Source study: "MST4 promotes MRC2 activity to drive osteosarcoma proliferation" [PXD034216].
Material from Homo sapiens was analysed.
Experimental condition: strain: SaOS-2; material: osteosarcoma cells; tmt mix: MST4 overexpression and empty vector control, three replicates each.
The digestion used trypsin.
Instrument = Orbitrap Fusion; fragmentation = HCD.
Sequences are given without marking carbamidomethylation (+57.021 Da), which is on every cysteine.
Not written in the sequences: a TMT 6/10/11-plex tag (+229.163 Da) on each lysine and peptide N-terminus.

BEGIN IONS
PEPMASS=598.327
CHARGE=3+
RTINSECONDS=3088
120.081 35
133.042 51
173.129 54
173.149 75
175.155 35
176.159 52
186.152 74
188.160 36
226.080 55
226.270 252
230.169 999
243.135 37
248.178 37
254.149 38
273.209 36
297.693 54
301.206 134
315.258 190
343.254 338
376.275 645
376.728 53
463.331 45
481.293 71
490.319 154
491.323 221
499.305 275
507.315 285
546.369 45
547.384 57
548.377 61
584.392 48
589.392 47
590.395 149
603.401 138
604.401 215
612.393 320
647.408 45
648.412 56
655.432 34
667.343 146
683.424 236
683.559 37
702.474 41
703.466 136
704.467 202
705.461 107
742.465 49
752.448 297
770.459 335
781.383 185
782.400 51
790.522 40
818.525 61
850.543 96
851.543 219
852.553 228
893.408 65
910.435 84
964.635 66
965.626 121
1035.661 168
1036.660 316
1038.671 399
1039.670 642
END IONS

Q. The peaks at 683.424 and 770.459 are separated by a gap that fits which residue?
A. Peak-to-peak difference 87.035; matches serine (S), residue mass 87.032.

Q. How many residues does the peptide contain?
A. 12 residues.

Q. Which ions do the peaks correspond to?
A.
ion	m/z
intact tag	230.169
y1	376.275
b6	770.459
b4	612.393
b6-H2O	752.448
y2	507.315
b3	499.305
b5	683.424
y4	781.383
y3	667.343
b1	301.206
y5	910.435
b3-H2O	481.293
y5-NH3	893.408
imm. C(cam)	133.042
a6	742.465
a4	584.392
a1	273.209
a5	655.432

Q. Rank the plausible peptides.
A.
1) APTLASLENCMK, 0.99